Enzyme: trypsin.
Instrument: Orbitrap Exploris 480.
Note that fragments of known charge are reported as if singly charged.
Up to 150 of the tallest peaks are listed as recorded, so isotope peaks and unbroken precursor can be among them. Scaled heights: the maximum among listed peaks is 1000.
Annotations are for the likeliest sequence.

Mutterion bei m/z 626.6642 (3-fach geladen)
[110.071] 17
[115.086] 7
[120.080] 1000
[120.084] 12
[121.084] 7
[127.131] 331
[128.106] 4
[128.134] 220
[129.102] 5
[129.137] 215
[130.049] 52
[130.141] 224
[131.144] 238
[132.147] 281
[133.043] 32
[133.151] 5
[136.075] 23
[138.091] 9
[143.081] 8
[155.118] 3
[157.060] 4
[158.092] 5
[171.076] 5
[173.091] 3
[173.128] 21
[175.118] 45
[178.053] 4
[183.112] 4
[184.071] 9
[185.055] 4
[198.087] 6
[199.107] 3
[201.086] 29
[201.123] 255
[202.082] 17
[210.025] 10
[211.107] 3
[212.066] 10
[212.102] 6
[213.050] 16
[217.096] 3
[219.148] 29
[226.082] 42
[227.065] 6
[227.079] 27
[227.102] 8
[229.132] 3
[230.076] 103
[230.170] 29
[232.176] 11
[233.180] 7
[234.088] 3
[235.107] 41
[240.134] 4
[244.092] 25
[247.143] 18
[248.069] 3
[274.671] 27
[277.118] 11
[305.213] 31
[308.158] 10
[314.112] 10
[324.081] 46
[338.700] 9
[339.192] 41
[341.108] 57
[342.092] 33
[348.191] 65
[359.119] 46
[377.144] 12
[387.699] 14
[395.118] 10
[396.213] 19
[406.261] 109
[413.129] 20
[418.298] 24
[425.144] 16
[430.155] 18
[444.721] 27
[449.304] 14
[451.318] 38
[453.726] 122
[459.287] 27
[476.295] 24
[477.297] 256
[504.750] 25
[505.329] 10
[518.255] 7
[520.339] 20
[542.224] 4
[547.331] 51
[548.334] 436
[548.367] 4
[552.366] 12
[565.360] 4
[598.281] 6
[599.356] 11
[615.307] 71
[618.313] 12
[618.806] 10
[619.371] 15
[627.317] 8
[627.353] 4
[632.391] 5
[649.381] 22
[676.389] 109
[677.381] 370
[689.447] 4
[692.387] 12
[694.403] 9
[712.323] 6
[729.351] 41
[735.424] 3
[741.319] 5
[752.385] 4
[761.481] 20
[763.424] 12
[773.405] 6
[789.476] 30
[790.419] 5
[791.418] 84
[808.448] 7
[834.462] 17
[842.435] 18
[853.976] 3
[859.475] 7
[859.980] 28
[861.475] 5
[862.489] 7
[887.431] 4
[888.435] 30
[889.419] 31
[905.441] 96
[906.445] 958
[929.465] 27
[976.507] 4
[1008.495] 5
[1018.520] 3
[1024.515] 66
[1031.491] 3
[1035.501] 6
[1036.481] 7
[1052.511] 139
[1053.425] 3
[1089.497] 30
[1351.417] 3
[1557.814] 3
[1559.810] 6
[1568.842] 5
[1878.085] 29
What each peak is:
- 127.131: reporter
- 128.134: reporter
- 129.137: reporter
- 130.141: reporter
- 131.144: reporter
- 132.147: reporter
- 133.043: imm C(cam)
- 133.151: reporter
- 158.092: y1-NH3
- 175.118: y1
- 305.213: whole tag
- 308.158: y5(2+)
- 418.298: b1
- 505.329: b2
- 518.255: y4
- 598.281: y5-NH3
- 615.307: y5
- 619.371: b3
- 676.389: b4
- 712.323: y6-NH3
- 729.351: y6
- 761.481: a5
- 789.476: b5
- 842.435: y7
- 929.465: y8
- 1018.520: b7-H2O
- 1089.497: y9
Rank 1: (+304.21)-LSNGLC(+57.02)SLNPEVDR
Est. probability: 0.90
Precursor mass error: +3.7 ppm
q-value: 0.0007
Precursor neutral mass: 1876.971 Da
Order not fixed by the main ion series: E11-D13